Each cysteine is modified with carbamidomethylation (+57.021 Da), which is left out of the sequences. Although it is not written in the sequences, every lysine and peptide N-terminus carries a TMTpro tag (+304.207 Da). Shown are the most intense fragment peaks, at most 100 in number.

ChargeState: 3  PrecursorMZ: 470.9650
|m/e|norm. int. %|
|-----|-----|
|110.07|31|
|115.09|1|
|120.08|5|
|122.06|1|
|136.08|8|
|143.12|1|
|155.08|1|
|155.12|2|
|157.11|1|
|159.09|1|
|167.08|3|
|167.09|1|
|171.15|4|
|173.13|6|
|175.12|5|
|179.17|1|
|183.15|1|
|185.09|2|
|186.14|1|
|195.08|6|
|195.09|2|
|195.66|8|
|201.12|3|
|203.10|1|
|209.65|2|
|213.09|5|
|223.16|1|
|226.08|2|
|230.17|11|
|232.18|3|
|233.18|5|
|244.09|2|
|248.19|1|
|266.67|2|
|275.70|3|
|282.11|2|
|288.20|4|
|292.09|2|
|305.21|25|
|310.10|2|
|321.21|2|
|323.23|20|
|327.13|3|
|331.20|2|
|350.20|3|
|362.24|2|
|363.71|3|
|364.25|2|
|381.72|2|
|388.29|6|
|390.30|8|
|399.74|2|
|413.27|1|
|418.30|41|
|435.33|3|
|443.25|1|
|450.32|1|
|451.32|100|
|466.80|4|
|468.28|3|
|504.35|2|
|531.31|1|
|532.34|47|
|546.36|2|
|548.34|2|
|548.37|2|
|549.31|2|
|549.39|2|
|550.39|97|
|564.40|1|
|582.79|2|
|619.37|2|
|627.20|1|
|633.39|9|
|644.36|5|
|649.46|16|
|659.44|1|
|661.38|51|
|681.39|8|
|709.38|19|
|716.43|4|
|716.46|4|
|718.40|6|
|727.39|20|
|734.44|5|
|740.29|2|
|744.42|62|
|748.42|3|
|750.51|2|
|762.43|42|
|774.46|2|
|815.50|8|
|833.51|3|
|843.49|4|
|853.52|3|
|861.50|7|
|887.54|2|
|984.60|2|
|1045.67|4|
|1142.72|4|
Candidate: LNETVVK
Certainty: almost certain
Modified residues: only the fixed ones | Elemental formula: C51[13C]14H113N11[15N]4O18 | Cleavages seen: 6 of 6 | Precursor neutral mass: 1409.873 Da
Fragment annotation: 173.13: internal TV-CO | 201.12: internal TV | 226.08: internal NE-H2O | 244.09: internal NE | 275.70: y2++ | 305.21: cleaved tag | 390.30: a1 | 418.30: b1 | 451.32: y1 | 504.35: a2 | 532.34: b2 | 550.39: y2 | 633.39: a3 | 644.36: b3-NH3 | 649.46: y3 | 661.38: b3 | 734.44: a4 | 744.42: b4-H2O | 750.51: y4 | 762.43: b4 | 833.51: a5 | 843.49: b5-H2O | 861.50: b5

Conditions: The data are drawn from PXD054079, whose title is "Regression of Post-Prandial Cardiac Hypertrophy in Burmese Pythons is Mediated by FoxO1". Species sampled: Python bivittatus. Experimental condition: material: heart ventricle tissue; mixed: pooled feeding timepoints (TMT multiplex). Digestion of the proteins employed trypsin. Instrument: Q Exactive HF-X. Where isotope peaks gave a fragment's charge, it was converted to its singly charged m/z.